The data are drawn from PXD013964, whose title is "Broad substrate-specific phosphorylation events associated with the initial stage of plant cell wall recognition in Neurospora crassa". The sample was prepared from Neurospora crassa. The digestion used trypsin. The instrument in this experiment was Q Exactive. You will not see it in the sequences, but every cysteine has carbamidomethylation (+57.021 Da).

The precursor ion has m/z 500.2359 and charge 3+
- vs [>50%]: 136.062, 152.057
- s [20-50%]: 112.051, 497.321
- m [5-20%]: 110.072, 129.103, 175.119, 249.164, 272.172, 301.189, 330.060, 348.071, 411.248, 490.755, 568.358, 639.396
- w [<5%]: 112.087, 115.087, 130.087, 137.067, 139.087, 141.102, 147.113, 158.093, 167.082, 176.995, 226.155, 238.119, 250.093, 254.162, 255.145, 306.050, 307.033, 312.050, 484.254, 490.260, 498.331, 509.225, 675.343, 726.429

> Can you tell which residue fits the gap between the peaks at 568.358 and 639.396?
Between the peaks lies a gap of 71.038, matching alanine (A), for which the residue mass is 71.037.

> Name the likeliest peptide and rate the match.
GRS[Phospho]KS[Phospho]PSAAPKPR
ID confidence: highly likely

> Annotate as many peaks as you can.
175.119 [y1+]; 272.172 [y2+]; 497.321 [y4+]; 249.164 [y4++]; 568.358 [y5+]; 639.396 [y6+]; 726.429 [y7+]; 509.225 [b4+]; 158.093 [y1-NH3+]; 254.162 [y2-H2O+]; 255.145 [y2-NH3+]; 411.248 [b4-H3PO4+]; 112.087 [imm(R-NH3)]

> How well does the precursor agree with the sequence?
Error +0.3 ppm vs. calculated m/z 500.2358.

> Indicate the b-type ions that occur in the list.
b4.